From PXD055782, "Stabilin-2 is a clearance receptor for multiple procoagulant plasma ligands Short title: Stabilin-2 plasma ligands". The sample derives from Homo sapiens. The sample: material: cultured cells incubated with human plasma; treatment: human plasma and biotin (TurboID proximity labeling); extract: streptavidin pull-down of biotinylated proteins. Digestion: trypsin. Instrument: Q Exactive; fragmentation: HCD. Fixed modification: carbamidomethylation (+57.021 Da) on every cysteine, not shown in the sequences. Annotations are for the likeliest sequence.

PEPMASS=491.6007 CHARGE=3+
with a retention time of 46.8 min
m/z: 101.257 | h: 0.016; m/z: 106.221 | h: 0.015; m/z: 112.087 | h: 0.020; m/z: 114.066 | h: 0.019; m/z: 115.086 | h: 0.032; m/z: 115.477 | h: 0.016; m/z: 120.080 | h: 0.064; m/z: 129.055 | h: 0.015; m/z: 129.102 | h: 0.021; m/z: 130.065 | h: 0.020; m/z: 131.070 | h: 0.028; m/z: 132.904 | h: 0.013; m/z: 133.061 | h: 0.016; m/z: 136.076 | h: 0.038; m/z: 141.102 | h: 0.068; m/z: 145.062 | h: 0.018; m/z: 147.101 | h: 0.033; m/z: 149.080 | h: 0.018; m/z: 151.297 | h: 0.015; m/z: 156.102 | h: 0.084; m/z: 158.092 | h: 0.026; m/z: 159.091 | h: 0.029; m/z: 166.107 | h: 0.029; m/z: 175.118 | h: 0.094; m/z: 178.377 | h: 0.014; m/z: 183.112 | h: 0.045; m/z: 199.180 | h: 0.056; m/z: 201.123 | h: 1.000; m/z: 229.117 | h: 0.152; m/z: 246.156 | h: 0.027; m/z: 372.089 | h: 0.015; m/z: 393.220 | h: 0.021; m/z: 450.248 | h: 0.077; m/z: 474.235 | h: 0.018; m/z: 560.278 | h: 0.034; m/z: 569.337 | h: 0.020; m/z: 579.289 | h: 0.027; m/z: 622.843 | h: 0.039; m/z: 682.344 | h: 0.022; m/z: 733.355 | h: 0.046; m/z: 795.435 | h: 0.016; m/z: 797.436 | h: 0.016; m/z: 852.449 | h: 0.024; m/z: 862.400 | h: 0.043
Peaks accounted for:
- 201.123: a2
- 229.117: b2
- 175.118: y1
- 450.248: y4
- 120.080: immonium F
- 733.355: y7
- 862.400: y8
- 622.843: y11^2
- 579.289: y5
- 246.156: y2
- 158.092: y1-17
- 393.220: y3
- 112.087: immonium R-17
- 797.436: b7
Call: DILLREGPEGFAR, probability 99%
PTMs: none | Calculated mass: 1471.7783 Da | Matched intensity: 67% | Backbone bonds with an ion: 9 of 12 | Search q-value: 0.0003 | Source protein: Pyruvate carboxylase, mitochondrial (PC, P11498) | Location: 543-555 | Species: Homo sapiens